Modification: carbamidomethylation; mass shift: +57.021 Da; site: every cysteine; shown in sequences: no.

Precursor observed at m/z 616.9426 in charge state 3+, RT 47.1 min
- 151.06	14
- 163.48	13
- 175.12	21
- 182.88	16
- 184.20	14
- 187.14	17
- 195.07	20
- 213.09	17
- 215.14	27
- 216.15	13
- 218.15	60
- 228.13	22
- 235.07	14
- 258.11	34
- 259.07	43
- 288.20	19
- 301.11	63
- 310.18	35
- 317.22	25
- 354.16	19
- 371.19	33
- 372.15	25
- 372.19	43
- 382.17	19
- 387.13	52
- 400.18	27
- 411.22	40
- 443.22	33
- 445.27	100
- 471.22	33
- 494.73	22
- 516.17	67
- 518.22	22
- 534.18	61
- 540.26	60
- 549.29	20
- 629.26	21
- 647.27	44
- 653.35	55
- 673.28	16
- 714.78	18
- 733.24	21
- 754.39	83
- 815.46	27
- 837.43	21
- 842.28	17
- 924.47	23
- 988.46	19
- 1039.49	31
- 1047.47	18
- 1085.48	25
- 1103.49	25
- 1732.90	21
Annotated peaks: y2 +YK 310.18, y3 +T 411.22, y4 +E 540.26, y5 +I 653.35, y6 +T 754.39, y8 +SM(ox) 988.46, y8²⁺ 494.73, y9 +D 1103.49, b4 534.18, b5 +I 647.27, y7-CH4SO 837.43, y8-CH4SO 924.47, y9-CH4SO 1039.49, y9-H2O 1085.48, b2-CH4SO 213.09, b2-H2O 259.07, b3-H2O 387.13, b4-H2O 516.17, b5-H2O 629.26, int QEI 371.19, int M(ox)QEI 518.22
Candidates, best first: {"EM(ox)QEIVDSM(ox)TIETYK": 0.99}
Modified residues: oxidation on M2 and oxidation on M9
Calculated monoisotopic mass: 1847.8169 Da
Error: -5.9 ppm
Cleavages seen: 9 of 14
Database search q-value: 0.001
Order not shown by the fragments: E1-E4, S8-M9, Y14-K15

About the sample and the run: The proteins had been digested by trypsin. Spectra from Orbitrap Fusion Lumos, fragmentation method HCD.